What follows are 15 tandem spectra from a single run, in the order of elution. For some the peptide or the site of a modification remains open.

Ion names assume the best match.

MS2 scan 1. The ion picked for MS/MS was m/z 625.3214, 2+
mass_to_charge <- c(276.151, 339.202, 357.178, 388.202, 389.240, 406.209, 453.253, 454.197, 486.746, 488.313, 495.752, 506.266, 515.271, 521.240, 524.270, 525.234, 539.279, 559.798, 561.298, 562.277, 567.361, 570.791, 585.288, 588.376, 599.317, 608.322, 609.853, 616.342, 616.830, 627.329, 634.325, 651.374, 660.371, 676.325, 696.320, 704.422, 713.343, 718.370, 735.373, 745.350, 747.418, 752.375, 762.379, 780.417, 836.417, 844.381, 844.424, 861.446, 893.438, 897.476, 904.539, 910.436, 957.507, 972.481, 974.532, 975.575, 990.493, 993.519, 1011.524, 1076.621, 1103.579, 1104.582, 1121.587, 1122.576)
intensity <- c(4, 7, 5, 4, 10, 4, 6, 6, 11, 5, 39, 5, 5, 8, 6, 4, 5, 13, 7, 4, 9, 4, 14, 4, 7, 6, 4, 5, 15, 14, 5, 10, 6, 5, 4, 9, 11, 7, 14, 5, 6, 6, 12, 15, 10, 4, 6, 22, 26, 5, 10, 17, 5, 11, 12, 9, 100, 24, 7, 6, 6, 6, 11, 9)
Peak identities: [(406.21, "y3+ +QMK"), (521.24, "y4+ +D"), (634.33, "y5+ +L"), (735.37, "y6+ +T"), (836.42, "y7+ +T"), (893.44, "y8+ +G"), (990.49, "y9+ +P"), (495.75, "y9++"), (559.80, "y10++ +K"), (515.27, "b5+"), (844.42, "b8+ +TLD"), (972.48, "b9+ +Q"), (486.75, "b9++"), (388.20, "y3-H2O+"), (357.18, "int(LDQ)"), (585.29, "int(PGTTLD)")]
Peptide candidates:
  MKPGTTLDQMK (0.99)
Chemical formula: C52H92N14O17S2; Theoretical neutral mass: 1248.6206 Da; Intensity explained: 41%

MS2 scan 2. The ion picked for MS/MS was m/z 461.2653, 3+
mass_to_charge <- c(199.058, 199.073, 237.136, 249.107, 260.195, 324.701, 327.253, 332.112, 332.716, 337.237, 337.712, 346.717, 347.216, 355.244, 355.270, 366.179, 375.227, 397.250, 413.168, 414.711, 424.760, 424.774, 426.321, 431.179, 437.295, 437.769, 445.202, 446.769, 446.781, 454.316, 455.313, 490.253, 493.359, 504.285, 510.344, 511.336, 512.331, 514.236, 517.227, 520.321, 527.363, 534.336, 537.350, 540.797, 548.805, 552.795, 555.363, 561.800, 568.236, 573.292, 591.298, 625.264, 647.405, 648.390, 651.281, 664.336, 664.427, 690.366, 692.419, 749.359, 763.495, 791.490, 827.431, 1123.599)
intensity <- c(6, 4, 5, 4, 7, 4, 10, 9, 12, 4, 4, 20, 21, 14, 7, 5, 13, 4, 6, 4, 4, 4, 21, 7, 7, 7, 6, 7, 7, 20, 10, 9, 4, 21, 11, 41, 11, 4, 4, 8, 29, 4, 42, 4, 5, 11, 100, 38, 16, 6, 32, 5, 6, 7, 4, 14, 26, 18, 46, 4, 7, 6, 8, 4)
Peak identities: [(260.20, "y2+ +LK"), (375.23, "y3+ +D"), (490.25, "y4+ +S(+27.99)"), (591.30, "y5+ +T"), (690.37, "y6+ +V"), (827.43, "y7+ +H"), (355.24, "b3+ +RVV"), (454.32, "b4+ +V"), (555.36, "b5+ +T"), (692.42, "b6+ +H"), (346.72, "b6++"), (791.49, "b7+ +V"), (446.77, "b8++ +T"), (504.29, "b9++ +S(+27.99)"), (561.80, "b10++ +D"), (573.29, "y5-H2O+"), (337.24, "b3-H2O+"), (437.30, "b4-NH3+"), (537.35, "b5-H2O+"), (337.71, "b6-H2O++"), (437.77, "b8-H2O++"), (552.80, "b10-H2O++"), (327.25, "a3+"), (426.32, "a4+"), (527.36, "a5+"), (664.43, "a6+"), (763.50, "a7+"), (237.14, "int(HV)"), (332.11, "int(TS(+27.99)D)"), (431.18, "int(VTS(+27.99)D)")]
Peptide candidates:
  RVVVTHVTS(+27.99)DLK (0.90)
Chemical formula: C60H104N18O19; Theoretical neutral mass: 1380.7725 Da; Intensity explained: 68%

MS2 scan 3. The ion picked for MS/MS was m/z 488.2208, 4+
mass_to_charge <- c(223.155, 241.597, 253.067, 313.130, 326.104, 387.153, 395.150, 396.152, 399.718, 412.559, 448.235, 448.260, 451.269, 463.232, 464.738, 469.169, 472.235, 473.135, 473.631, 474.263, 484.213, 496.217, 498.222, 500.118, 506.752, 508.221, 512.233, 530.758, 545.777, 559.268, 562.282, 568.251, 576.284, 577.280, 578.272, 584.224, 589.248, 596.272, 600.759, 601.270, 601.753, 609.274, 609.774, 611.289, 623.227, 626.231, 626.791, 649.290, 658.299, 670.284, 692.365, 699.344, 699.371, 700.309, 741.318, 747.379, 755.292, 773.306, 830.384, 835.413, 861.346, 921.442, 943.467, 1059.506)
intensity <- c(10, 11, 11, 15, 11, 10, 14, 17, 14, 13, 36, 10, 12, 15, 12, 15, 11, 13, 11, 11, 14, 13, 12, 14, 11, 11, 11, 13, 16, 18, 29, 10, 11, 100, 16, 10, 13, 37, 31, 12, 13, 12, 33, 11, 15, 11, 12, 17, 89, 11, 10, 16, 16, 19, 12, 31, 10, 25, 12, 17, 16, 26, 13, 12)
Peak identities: nothing assigned
Peptide candidates: not identified

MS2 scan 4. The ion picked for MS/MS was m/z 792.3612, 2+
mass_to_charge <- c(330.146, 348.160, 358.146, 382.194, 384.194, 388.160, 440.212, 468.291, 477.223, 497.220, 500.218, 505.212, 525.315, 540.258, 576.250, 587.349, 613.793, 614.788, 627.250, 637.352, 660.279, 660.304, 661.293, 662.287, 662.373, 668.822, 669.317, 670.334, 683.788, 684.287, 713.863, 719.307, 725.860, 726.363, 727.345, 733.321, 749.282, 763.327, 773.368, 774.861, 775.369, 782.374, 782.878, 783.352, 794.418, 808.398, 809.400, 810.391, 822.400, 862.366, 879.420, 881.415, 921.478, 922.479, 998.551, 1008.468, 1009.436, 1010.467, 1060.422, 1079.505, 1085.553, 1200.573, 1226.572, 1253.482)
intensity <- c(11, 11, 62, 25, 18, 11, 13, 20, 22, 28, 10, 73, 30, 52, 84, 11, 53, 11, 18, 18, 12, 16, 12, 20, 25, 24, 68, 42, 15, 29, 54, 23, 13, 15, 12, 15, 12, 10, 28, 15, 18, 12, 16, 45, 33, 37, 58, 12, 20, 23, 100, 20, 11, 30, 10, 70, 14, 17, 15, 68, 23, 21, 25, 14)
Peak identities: [(468.29, "y4+"), (525.32, "y5+ +G"), (662.37, "y6+ +H"), (822.40, "y7+ +C(+57.02)"), (879.42, "y8+ +G"), (440.21, "y8++"), (1008.47, "y9+ +E"), (1079.51, "y10+ +A"), (540.26, "y10++"), (1226.57, "y11+ +F"), (613.79, "y11++"), (670.33, "y12++ +I"), (358.15, "b3+ +C(+39.99)TI"), (505.21, "b4+ +F"), (576.25, "b5+ +A"), (1253.48, "b11+"), (627.25, "b11++"), (683.79, "b12++ +L"), (719.31, "b13++ +A"), (330.15, "a3+"), (783.35, "precursor-H2O++")]
Peptide candidates:
  C(+39.99)TIFAEGC(+57.02)HGHLAK (0.75)

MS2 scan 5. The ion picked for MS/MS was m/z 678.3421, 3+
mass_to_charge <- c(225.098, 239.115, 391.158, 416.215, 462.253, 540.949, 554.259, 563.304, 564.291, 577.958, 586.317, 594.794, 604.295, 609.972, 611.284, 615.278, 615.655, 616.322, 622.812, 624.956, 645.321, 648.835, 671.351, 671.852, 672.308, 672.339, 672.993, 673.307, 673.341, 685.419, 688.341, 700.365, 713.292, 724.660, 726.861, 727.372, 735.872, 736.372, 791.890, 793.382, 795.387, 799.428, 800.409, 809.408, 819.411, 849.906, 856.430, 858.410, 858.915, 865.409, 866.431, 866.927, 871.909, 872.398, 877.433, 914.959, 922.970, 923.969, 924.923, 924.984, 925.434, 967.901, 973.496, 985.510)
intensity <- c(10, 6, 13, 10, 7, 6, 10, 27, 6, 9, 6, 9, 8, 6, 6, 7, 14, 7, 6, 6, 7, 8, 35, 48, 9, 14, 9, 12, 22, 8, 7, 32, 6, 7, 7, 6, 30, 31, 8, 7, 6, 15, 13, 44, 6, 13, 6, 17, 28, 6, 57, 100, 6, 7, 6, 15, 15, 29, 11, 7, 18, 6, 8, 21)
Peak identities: [(462.25, "y4+"), (563.30, "y5+ +T"), (700.37, "y6+ +H"), (799.43, "y7+ +V"), (985.51, "y8+ +W"), (671.35, "y11++ +GNK(+57.02)"), (809.41, "y13++ +FE"), (866.43, "y14++ +N"), (577.96, "y14+++"), (922.97, "y15++ +I"), (973.50, "y16++ +T"), (416.22, "b4+"), (800.41, "y13-H2O++"), (726.86, "b12-H2O++"), (877.43, "b15-H2O++"), (672.34, "precursor-H2O+++"), (671.85, "y11++ isotope"), (866.93, "y14++ isotope")]
Peptide candidates:
  STINFEGNK(+57.02)WVHTSIDK (0.70)

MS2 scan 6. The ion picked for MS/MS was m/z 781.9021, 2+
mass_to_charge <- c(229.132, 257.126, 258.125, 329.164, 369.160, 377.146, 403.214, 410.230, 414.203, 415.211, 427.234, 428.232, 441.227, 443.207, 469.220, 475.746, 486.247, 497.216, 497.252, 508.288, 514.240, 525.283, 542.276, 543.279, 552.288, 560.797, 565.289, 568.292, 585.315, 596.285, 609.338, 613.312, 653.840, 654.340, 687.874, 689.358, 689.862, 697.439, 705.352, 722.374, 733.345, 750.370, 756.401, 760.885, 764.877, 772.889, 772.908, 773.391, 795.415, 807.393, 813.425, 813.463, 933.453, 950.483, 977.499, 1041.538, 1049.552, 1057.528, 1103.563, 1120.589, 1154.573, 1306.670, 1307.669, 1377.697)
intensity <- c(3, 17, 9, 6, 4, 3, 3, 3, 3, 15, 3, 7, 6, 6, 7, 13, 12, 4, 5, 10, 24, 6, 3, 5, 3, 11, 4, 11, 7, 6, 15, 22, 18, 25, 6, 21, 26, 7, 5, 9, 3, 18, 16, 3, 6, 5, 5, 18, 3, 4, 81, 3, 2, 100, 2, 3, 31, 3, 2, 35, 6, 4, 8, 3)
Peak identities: [(508.29, "y4+"), (609.34, "y5+ +T"), (756.40, "y6+ +F"), (813.43, "y7+ +G"), (950.48, "y8+ +H"), (475.75, "y8++"), (1049.55, "y9+ +V"), (525.28, "y9++"), (1120.59, "y10+ +A"), (560.80, "y10++"), (1306.67, "y11+ +W"), (653.84, "y11++"), (1377.70, "y12+ +A"), (689.36, "y12++"), (257.13, "b3+ +GQA"), (443.21, "b4+ +W"), (514.24, "b5+ +A"), (613.31, "b6+ +V"), (750.37, "b7+ +H"), (807.39, "b8+ +G"), (1154.57, "b11+ +FTV"), (795.42, "y7-H2O+"), (933.45, "y8-NH3+"), (1103.56, "y10-NH3+"), (552.29, "y10-NH3++"), (497.22, "b5-NH3+"), (596.29, "b6-NH3+"), (733.35, "b7-NH3+"), (469.22, "b9-NH3++"), (229.13, "a3+"), (415.21, "a4+"), (486.25, "a5+"), (585.32, "a6+"), (722.37, "a7+"), (772.89, "precursor-H2O++"), (773.39, "precursor-NH3++"), (258.13, "int(AW)"), (329.16, "int(AWA)"), (428.23, "int(AWAV)"), (441.23, "int(VHGF)"), (654.34, "y11++ isotope"), (689.86, "y12++ isotope")]
Peptide candidates:
  GQAWAVHGFTVAYR (0.75)

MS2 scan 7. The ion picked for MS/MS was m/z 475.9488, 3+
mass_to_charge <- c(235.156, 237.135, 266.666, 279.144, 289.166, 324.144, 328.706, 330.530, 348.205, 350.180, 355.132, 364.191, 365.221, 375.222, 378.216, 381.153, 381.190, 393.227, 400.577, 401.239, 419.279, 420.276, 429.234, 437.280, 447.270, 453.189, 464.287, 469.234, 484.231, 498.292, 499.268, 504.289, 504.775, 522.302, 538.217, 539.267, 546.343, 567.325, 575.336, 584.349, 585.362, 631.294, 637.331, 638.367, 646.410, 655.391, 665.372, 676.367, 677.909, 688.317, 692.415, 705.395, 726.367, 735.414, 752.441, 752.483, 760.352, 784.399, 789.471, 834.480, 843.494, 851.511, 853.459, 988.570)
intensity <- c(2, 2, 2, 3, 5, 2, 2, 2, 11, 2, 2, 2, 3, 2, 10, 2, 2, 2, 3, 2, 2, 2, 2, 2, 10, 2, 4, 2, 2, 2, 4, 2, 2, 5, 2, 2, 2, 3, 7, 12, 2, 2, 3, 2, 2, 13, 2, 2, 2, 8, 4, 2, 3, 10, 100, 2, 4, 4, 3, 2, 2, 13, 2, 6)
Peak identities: [(289.17, "y2+ +NR"), (584.35, "y5+ +LT(-18.01)V"), (655.39, "y6+ +A"), (752.44, "y7+ +P"), (851.51, "y8+ +V"), (988.57, "y9+ +H"), (677.91, "y13++"), (575.34, "b6+"), (567.33, "y5-NH3+"), (638.37, "y6-NH3+"), (735.41, "y7-NH3+"), (834.48, "y8-NH3+"), (237.14, "int(HV)"), (348.21, "int(PIH)"), (365.22, "int(PALT(-18.01))"), (447.27, "int(VPIH)"), (464.29, "int(PALT(-18.01)V)")]
Peptide candidates:
  AGVPIHVPALT(-18.01)VNR (0.85)
Chemical formula: C65H108N20O16; Theoretical neutral mass: 1424.8252 Da; Intensity explained: 63%; Source protein: 3-ketoacyl-CoA thiolase, mitochondrial (EDS130_LOCUS19414, A0A814N887); Protein positions: 77-90

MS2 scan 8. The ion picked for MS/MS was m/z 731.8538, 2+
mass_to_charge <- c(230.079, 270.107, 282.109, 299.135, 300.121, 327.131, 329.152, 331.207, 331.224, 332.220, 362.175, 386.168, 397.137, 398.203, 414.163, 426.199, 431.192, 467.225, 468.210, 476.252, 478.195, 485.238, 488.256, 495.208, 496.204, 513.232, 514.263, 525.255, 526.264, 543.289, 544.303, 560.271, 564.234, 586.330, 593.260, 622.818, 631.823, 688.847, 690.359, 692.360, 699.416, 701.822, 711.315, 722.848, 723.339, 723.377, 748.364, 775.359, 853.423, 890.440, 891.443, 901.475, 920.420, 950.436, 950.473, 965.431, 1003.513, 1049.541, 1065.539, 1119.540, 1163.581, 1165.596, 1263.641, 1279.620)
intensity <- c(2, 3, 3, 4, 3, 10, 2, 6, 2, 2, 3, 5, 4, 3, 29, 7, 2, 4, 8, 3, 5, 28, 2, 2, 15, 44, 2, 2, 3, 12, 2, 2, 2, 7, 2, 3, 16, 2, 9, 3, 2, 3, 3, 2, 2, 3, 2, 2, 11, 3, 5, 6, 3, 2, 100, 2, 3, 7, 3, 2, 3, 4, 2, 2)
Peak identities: [(331.21, "y3+ +GVR"), (543.29, "y5+ +PD"), (690.36, "y6+ +F"), (853.42, "y7+ +Y"), (950.47, "y8+ +P"), (1049.54, "y9+ +V"), (1163.58, "y10+ +N"), (300.12, "b3+ +SPN(+0.98)"), (414.16, "b4+ +N"), (513.23, "b5+ +V"), (920.42, "b8+ +PYF"), (526.26, "y5-NH3+"), (467.23, "y8-NH3++"), (282.11, "b3-H2O+"), (397.14, "b4-NH3+"), (496.20, "b5-NH3+"), (593.26, "b6-NH3+"), (386.17, "a4+"), (485.24, "a5+"), (722.85, "precursor-H2O++"), (723.34, "precursor-NH3++"), (230.08, "int(N(+0.98)N)"), (270.11, "int(PDG)"), (327.13, "int(PN(+0.98)N)"), (426.20, "int(PN(+0.98)NV)")]
Peptide candidates:
  SPN(+0.98)NVPYFPDGVR (0.90)
Chemical formula: C66H95N17O21; Theoretical neutral mass: 1461.6888 Da; Intensity explained: 71%; Source protein: Amine oxidase (XAT740_LOCUS25487, A0A814YZE4); Protein positions: 83-95

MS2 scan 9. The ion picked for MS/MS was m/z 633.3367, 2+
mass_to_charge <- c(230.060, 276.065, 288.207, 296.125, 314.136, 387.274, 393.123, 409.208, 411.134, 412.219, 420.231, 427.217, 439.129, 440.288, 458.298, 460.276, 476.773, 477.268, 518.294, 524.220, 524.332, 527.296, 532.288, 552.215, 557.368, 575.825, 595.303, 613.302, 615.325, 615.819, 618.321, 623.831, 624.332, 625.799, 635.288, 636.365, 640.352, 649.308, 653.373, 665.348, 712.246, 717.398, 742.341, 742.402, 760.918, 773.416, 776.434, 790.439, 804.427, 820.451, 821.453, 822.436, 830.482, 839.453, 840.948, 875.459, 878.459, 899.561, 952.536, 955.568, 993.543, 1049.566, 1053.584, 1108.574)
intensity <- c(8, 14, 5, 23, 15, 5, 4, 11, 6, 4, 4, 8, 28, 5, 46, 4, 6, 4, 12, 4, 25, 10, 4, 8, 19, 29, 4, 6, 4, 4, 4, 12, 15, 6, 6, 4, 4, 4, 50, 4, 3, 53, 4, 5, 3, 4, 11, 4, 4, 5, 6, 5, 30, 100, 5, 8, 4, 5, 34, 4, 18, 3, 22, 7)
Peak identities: [(288.21, "y2+ +LR"), (387.27, "y3+ +V"), (524.33, "y4+ +H"), (653.37, "y5+ +E"), (839.45, "y6+ +W"), (420.23, "y6++"), (952.54, "y7+ +L"), (476.77, "y7++"), (1053.58, "y8+ +T"), (527.30, "y8++"), (575.83, "y9++ +P"), (314.14, "b3+ +DPT"), (427.22, "b4+ +L"), (613.30, "b5+ +W"), (742.34, "b6+ +E"), (821.45, "y6-H2O+"), (822.44, "y6-NH3+"), (518.29, "y8-H2O++"), (296.13, "b3-H2O+"), (409.21, "b4-H2O+"), (624.33, "precursor-H2O++")]
Peptide candidates:
  DPTLWEHVLR (0.75)

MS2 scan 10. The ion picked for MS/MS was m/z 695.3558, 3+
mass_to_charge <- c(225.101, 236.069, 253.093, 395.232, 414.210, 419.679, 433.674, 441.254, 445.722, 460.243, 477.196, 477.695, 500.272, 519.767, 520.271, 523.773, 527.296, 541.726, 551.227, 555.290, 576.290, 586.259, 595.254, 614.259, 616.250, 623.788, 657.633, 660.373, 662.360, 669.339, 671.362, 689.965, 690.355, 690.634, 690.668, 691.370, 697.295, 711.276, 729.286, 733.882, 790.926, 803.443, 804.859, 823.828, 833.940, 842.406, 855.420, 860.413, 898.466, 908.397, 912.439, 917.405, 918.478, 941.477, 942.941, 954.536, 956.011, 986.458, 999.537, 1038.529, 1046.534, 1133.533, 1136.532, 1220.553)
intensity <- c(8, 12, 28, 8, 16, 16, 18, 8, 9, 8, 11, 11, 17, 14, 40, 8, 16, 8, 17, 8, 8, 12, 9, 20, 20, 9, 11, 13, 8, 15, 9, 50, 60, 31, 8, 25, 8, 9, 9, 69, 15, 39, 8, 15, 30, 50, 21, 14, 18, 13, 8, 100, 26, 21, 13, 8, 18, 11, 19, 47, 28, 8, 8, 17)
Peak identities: [(395.23, "y3+ +FTK"), (842.41, "y8+"), (941.48, "y9+ +V"), (1038.53, "y10+ +P"), (519.77, "y10++"), (414.21, "b3+ +YHL"), (527.30, "b4+ +L"), (690.36, "b5+ +Y"), (803.44, "b6+ +I"), (918.48, "b7+ +D"), (1046.53, "b8+ +Q"), (523.77, "b8++")]
Peptide candidates:
  YHLLYIDQPVGT(-18.01)GYSFTK (0.40)
  YHLLYIDQPVGTGYS(-18.01)FTK (0.35)
  YHLLYIDQPVGTGYSFT(-18.01)K (0.05)
The site of the modification is ambiguous.

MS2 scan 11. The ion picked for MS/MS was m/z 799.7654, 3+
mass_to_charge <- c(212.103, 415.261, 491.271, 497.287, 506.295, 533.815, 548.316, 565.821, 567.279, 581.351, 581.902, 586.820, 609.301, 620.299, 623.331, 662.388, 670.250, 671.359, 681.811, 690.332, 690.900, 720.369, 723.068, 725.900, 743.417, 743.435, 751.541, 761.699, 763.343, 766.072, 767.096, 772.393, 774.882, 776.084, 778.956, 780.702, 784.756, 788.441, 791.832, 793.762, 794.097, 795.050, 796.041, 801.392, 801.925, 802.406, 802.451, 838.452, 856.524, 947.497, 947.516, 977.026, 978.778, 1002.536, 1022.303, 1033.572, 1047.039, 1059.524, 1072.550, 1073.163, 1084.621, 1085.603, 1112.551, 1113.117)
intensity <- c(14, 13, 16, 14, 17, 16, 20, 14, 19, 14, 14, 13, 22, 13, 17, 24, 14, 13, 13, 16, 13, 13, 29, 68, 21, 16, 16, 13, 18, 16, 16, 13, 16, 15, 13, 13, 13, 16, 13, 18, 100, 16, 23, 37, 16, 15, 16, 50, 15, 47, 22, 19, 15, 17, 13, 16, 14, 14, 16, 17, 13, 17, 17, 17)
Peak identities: [(609.30, "y4+"), (947.50, "y7+ +PQI"), (977.03, "y15++"), (1033.57, "y16++ +I"), (723.07, "y17+++ +T"), (743.44, "b6+"), (856.52, "b7+ +L"), (497.29, "b8++ +H"), (725.90, "b12++"), (838.45, "b14++ +PQ"), (1059.52, "y8-NH3+"), (793.76, "precursor-H2O+++"), (794.10, "precursor-NH3+++"), (801.39, "int(PQIEWF)")]
Peptide candidates:
  TETIK(+57.02)LLHTLNEPQIEWFK (0.35)

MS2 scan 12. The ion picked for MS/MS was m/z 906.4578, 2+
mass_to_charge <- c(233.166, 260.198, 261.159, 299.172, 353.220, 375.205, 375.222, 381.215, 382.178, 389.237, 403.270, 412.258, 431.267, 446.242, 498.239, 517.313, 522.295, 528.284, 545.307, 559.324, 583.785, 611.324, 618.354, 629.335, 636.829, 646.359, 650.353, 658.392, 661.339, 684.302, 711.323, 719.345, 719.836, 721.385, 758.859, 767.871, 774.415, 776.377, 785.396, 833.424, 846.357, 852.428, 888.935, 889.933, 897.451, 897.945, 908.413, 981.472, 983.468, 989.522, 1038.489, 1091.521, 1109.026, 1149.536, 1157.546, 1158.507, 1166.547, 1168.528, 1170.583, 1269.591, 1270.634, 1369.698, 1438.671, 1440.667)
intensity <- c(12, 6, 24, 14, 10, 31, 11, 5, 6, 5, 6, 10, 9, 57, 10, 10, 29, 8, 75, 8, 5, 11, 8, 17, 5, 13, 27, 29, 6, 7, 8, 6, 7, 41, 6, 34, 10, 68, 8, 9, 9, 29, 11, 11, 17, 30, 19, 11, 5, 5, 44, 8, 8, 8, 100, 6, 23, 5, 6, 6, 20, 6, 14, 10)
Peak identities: nothing assigned
Peptide candidates: unassigned

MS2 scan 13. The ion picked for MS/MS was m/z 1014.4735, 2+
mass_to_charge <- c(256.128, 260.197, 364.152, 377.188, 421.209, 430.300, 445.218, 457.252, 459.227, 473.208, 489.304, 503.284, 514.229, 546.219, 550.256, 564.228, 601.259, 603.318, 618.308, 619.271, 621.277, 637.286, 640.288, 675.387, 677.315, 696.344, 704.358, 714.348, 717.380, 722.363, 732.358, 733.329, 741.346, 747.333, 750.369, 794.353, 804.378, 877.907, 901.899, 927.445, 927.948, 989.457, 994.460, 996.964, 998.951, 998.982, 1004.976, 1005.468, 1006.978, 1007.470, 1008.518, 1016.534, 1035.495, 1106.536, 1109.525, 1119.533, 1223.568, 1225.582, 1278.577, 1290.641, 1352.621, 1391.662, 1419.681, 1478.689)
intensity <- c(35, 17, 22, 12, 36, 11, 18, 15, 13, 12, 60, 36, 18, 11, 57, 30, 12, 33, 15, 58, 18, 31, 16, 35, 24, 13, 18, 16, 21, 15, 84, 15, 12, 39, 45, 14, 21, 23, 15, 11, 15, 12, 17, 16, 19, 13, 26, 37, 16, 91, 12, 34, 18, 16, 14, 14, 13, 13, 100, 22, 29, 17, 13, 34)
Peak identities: [(260.20, "y2+ +LK"), (489.30, "y4+ +TQ"), (675.39, "y5+ +W"), (1035.50, "y8+ +NN(+0.98)M"), (1106.54, "y9+ +A"), (1391.66, "y12+ +VEG"), (696.34, "y12++"), (1478.69, "y13+ +S"), (804.38, "y14++ +E"), (877.91, "y15++ +F"), (927.45, "y16++ +V"), (421.21, "b4+"), (550.26, "b5+ +E"), (637.29, "b6+ +S"), (256.13, "b3-H2O+"), (619.27, "b6-H2O+"), (1005.47, "precursor-H2O++"), (364.15, "int(FES)"), (927.95, "y16++ isotope")]
Peptide candidates:
  SSVFESVEGANN(+0.98)MWTQLK (0.55)
  SSVFESVEGAN(+0.98)NMWTQLK (0.40)
The site of the modification is ambiguous.
Source protein: Peptidase C51 domain-containing protein (XAT740_LOCUS13911, A0A814HVM1); Protein positions: 115-132

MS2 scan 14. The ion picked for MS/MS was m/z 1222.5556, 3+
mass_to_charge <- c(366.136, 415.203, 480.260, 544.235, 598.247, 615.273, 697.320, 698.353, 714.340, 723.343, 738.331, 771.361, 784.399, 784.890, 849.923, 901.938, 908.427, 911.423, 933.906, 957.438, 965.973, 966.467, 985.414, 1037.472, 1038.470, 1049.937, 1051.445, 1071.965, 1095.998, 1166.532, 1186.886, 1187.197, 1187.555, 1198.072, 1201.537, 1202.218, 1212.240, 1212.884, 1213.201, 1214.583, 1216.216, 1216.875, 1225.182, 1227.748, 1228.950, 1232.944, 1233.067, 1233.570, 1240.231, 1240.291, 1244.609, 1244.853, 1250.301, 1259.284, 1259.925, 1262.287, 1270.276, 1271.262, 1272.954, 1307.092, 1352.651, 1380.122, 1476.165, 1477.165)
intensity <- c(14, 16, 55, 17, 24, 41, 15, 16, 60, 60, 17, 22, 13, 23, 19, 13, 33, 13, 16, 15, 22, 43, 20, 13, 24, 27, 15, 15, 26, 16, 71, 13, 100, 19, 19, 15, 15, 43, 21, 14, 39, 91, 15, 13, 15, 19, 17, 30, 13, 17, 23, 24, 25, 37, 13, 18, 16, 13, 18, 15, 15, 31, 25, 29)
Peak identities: nothing assigned
Peptide candidates: no peptide assigned

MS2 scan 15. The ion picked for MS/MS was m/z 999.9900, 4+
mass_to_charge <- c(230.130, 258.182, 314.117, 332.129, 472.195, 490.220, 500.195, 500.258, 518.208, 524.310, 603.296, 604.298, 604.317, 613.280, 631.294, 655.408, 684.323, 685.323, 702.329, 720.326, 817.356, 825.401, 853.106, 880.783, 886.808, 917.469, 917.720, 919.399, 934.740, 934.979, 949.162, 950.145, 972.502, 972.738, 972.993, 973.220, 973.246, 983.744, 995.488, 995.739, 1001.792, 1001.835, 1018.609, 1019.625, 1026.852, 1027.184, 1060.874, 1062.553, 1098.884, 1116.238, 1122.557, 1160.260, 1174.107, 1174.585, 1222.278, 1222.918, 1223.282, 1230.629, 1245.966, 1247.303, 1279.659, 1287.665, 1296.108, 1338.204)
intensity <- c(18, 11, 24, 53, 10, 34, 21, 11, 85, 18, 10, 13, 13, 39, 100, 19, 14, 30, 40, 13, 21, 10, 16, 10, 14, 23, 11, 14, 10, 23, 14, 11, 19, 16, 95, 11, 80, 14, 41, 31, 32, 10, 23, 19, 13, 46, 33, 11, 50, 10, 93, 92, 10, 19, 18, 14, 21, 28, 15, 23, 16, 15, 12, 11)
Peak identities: [(1018.61, "y10+"), (972.50, "y19++"), (1279.66, "y24++"), (949.16, "y27+++ +STV"), (1027.18, "y29+++ +YA"), (1060.87, "y30+++ +T"), (332.13, "b3+ +EMA"), (518.21, "b4+ +W"), (631.29, "b5+ +I"), (702.33, "b6+ +A"), (817.36, "b7+ +D"), (314.12, "b3-H2O+"), (500.20, "b4-H2O+"), (613.28, "b5-H2O+"), (684.32, "b6-H2O+"), (603.30, "a5+"), (995.49, "precursor-H2O++++"), (995.74, "precursor-NH3++++")]
Peptide candidates:
  EMAWIADTYASTVGWEEIHAN(+0.98)GC(+57.02)VTGKPILVGGIHGR (0.70)

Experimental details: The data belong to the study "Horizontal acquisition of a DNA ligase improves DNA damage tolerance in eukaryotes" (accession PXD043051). Sample from Adineta vaga. Sample conditions: material: whole animal soluble protein extract. enzyme=trypsin. Spectra were acquired on timsTOF Pro.